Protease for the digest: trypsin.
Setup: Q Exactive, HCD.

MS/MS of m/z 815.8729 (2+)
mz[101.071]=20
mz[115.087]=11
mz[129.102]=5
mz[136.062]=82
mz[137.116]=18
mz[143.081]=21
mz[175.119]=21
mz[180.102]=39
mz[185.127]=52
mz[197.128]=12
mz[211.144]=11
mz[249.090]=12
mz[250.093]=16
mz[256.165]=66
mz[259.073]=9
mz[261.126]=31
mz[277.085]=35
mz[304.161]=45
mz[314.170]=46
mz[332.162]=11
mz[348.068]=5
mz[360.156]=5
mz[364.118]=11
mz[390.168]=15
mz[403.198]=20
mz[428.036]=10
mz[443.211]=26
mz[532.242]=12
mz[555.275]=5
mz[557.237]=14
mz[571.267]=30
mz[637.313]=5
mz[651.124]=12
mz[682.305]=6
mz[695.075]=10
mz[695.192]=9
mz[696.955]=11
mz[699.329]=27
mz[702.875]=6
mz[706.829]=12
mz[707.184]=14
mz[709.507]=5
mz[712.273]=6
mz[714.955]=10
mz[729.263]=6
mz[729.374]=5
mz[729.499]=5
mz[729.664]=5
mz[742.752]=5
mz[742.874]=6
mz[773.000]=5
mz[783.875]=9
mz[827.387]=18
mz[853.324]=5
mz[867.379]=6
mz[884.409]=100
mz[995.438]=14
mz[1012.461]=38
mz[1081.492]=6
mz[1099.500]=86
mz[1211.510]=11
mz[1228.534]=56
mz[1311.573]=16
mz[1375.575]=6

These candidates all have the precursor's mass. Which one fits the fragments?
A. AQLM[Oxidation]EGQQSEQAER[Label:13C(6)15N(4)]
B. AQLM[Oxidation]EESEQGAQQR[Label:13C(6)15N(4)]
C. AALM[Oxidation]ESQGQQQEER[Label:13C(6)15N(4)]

C, i.e. AALM[Oxidation]ESQGQQQEER[Label:13C(6)15N(4)]. Ion matches (b and y): 2 for A, 1 for B and 15 for C.

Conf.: 0.99
Explained peaks:
884.41 → y7
1099.50 → y9
256.17 → b3
1228.53 → y10
185.13 → y1
314.17 → y2
1012.46 → y8
277.09 → internal-M[Oxidation]E
261.13 → internal-LM[Oxidation]
571.27 → y4
699.33 → y5
443.21 → y3
143.08 → b2
403.20 → b4
101.07 → immonium Q
827.39 → y6
1311.57 → y11-CH4SO
390.17 → internal-LM[Oxidation]E
995.44 → y8-NH3
532.24 → b5
249.09 → internal-M[Oxidation]E-CO
115.09 → a2
1211.51 → y10-NH3
364.12 → internal-M[Oxidation]ES
332.16 → internal-ALM[Oxidation]
783.88 → p-CH4SO 2+
259.07 → internal-M[Oxidation]E-H2O
682.31 → y5-NH3
867.38 → y7-NH3
1081.49 → y9-H2O
1375.58 → y11
555.28 → b6-CH4SO